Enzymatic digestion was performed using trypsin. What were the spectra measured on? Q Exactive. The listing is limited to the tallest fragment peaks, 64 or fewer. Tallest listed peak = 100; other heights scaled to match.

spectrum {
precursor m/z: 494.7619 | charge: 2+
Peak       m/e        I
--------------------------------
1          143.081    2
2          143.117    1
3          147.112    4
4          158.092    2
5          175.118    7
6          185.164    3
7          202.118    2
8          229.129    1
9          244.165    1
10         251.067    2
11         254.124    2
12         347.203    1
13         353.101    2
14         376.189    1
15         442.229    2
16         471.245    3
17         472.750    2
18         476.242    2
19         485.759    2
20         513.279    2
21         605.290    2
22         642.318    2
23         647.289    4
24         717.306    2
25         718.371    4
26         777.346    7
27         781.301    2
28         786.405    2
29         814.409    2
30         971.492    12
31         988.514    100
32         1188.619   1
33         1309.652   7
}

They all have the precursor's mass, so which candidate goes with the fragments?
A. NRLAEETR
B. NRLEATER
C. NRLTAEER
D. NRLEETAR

NRLEETAR (D). In terms of matched b and y ions, the counts are 4 for A, 6 for B, 4 for C and 8 for D.

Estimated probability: 0.99
Matched peaks: {"158.092": "y1-NH3", "175.118": "y1", "229.129": "y2-NH3", "254.124": "b2-NH3", "347.203": "y3", "476.242": "y4", "485.759": "precursor-H2O 2+", "513.279": "b4", "605.290": "y5", "642.318": "b5", "718.371": "y6", "786.405": "a7", "814.409": "b7", "988.514": "precursor"}